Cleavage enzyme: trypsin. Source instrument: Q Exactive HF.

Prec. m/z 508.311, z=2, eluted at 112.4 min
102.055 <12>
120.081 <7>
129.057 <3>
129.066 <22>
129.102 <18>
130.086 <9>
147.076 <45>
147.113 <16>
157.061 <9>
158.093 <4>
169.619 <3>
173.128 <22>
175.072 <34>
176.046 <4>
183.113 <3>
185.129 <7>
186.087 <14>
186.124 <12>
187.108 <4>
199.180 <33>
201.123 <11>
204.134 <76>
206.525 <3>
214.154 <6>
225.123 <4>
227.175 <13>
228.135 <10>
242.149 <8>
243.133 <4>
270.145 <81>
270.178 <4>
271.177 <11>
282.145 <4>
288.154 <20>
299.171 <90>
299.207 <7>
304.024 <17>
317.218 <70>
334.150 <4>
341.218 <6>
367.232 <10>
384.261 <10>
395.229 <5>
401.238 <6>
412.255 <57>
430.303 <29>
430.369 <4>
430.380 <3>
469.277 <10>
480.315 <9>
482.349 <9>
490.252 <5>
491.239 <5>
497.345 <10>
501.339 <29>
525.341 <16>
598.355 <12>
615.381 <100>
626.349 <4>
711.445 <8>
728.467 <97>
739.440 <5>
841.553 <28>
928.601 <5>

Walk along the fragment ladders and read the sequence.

The precursor is at m/z 508.311, its charge is 2+, and its neutral mass is 1014.607 Da.

y-ion ladder, read starting at the C-terminus, from H2O plus a proton (19.018):
y1 147.113: +128.095 = K
y2 204.134: +57.021 = G
y3 317.218: +113.084 = L/I
y4 430.303: +113.085 = L/I
y5 501.339: +71.036 = A
y6 615.381: +114.042 = N
y7 728.467: +113.086 = L/I
y8 841.553: +113.086 = L/I
The gap from the last y ion to the whole peptide (MH+) is 174.06, which corresponds to perhaps S + S

b ions, from the N-terminus, starting at a proton (1.007):
b2 175.072: +174.065 = perhaps S + S
b3 288.154: +113.082 = L/I
b4 401.238: +113.084 = L/I

The steps fix (174.065 Da)LLNALLGK, where a mass stands for residues that they leave open. L = Leu or Ile.

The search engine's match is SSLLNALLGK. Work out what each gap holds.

174.065: SS, 174.064 by calculation
Calculated mass 1014.607 Da; observed 1014.607 Da.

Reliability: 99%
Annotation:
615.381 y6
728.467 y7
299.171 int(LNA)
270.145 b3-18
204.134 y2
317.218 y3
412.255 int(LLNA)
147.076 a2
175.072 b2
199.180 int(LL-28)
501.339 y5
430.303 y4
841.553 y8
173.128 int(SL-28)
288.154 b3
129.102 y1-18
147.113 y1
186.087 int(NA)
227.175 int(LL)
598.355 y6-17
186.124 y2-18
201.123 int(SL)
228.135 int(LN)
130.086 y1-17
157.061 b2-18
711.445 y7-17
185.129 int(AL)
299.207 y3-18
341.218 int(LLN)
401.238 b4
158.093 int(NA-28)
187.108 y2-17
183.113 int(SL-18)